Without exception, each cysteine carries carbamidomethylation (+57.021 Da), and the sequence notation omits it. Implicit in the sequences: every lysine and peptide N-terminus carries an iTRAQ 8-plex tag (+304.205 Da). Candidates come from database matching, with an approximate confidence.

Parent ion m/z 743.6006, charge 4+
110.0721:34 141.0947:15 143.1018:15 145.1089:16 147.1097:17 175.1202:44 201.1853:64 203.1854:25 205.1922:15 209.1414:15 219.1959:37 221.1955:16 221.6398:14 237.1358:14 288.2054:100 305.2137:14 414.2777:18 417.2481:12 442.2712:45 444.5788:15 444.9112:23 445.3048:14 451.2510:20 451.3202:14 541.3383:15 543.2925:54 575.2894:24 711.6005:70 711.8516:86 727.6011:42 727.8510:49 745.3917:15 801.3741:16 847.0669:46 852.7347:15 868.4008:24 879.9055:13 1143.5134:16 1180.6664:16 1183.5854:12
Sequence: HVSSEEAM[Oxidation]RECADM[Oxidation]TRAQEELR
Certainty: highly likely
Also possible: none
Modified residues: oxidation on M8 and oxidation on M14
Error: +6.6 ppm
Share of listed intensity explained: 44%
Observed mass: 2970.373 Da
Residues whose order the peaks leave open: S3-D13, M14-T15, A17-E19
Peak annotations: 110.0721: H immonium; 175.1202: y1; 221.6398: b1++; 288.2054: y2; 305.2137: tag ion; 414.2777: a1; 417.2481: y3; 442.2712: b1; 451.2510: y7++; 541.3383: b2; 543.2925: y9-CH4SO++; 575.2894: y9++; 727.6011: prec-CH4SO++++; 727.8510: prec-CH4SO++++ iso1; 745.3917: y6

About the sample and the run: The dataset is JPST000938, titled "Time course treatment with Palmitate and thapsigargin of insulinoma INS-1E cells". Origin (species): Rattus rattus. Experimental condition: material: INS-1E insulinoma cells; strain: INS-1E. The protease here was trypsin. Instrument: LTQ Orbitrap Velos, HCD.